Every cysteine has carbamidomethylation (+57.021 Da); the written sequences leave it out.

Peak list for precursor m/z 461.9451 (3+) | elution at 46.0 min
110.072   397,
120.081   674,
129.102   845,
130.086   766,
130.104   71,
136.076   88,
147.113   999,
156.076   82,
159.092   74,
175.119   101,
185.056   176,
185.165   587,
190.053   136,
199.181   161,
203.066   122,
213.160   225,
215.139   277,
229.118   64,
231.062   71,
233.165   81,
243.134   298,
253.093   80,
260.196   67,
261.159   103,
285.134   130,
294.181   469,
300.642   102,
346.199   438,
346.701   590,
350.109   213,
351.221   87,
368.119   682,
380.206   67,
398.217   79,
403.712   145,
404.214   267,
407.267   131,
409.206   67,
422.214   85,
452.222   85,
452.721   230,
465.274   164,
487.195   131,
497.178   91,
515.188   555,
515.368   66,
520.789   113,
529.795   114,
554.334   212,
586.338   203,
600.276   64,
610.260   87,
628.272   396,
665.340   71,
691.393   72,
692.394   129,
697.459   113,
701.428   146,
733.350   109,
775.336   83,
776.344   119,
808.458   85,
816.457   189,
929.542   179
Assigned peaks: 185.165 -> a2, 213.160 -> b2, 586.338 -> y10++, 816.457 -> y7, 929.542 -> y8, 465.274 -> y8++, 701.428 -> y6, 529.795 -> y9++, 520.789 -> y9-H2O++, 175.119 -> y1, 351.221 -> y6++, 515.368 -> y4
Peptide: LVLELDGELVKR
Conf.: 0.99
Alternative assignments: none close
PTMs: none | Precursor error: +0.1 ppm | Matched intensity: 16% | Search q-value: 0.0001 | Protein: Complex I-49kD (PSYICH_LOCUS192, A0A9P0CHT5) | Neutral mass: 1382.813 Da | Order not fixed by the main ion series: L1-V2, G7-E8, L9-K11

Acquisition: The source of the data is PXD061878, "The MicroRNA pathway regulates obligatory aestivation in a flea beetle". The origin of the sample is Psylliodes chrysocephalus. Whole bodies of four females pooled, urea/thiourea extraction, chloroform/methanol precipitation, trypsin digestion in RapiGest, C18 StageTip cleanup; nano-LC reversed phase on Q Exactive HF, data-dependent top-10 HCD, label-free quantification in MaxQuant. The sample: material: whole body, adult females (pool of 4). The proteins had been digested by trypsin. Acquired with HCD fragmentation.